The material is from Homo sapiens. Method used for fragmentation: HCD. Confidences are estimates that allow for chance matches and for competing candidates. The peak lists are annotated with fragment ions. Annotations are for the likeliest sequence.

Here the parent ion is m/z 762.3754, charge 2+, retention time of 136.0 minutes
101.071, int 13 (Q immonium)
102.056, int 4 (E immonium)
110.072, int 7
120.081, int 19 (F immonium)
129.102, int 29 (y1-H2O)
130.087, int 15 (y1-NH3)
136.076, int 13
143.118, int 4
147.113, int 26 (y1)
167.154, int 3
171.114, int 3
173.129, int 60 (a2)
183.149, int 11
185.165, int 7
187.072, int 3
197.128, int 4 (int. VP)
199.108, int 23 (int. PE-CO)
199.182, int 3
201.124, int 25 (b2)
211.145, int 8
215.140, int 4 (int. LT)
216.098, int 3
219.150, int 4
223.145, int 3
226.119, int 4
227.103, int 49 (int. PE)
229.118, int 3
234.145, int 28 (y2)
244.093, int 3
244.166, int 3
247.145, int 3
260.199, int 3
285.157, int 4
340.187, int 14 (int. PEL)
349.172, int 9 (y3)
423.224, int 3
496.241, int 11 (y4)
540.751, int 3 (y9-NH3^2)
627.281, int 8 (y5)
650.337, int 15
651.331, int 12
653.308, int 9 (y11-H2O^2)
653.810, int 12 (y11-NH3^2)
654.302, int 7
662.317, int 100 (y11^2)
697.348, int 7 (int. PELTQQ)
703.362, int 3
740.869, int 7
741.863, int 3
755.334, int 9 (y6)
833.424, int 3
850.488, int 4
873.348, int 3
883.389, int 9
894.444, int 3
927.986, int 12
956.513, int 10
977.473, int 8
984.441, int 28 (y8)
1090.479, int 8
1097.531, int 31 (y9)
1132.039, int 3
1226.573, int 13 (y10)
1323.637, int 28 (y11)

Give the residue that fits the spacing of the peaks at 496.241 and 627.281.
Taking the difference yields 131.040, in agreement with methionine (M), residue mass 131.040.

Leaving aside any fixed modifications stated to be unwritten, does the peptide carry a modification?
None to report.

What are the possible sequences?
TVPELTQQMFDSK
Reliability: confident
Alternative assignments: none close

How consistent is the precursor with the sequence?
m/z calculated: 762.3741. Resulting error: +1.6 ppm.